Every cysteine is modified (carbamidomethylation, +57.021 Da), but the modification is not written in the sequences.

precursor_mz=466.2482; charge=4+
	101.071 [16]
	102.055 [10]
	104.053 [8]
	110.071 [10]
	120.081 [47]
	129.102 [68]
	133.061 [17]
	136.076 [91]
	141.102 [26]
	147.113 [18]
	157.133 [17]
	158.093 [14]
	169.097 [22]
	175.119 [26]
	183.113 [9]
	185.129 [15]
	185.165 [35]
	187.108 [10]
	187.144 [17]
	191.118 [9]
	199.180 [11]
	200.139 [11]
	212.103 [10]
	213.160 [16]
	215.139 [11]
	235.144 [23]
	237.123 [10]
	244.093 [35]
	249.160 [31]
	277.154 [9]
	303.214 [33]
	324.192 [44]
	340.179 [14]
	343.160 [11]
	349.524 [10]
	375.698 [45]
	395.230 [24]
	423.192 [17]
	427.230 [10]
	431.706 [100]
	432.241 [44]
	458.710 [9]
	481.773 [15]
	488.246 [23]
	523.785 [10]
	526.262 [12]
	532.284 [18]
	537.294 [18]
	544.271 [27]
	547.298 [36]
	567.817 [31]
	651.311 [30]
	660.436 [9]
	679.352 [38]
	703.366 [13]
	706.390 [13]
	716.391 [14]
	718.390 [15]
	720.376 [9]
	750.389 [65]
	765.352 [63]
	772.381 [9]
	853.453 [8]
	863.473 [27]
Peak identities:
ion	m/z
y1 +R	175.119
y2 +K	303.214
y4 +ND	532.284
y5 +F	679.352
y5++	340.179
y6 +A	750.389
y6++	375.698
y7 +I	863.473
y7++	432.241
y8++ +V	481.773
b5	544.271
b7 +ID	772.381
y9-NH3++	537.294
b5-H2O	526.262
a2	158.093
int DQV	343.160
immonium Q	101.071
immonium E	102.055
immonium F	120.081
Putative peptide: NAKETIDQVIAFNDKR
Reliability: near certain, 99%
Mods: none; Chemical formula: C80H132N24O27; Mass error: -3.0 ppm; Explained intensity: 32%; Bonds covered: 9 of 15

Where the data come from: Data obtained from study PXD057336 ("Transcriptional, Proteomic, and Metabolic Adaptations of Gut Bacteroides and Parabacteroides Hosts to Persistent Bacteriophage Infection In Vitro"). Digest: trypsin. MS instrument: Orbitrap Exploris 480 | fragmentation: HCD.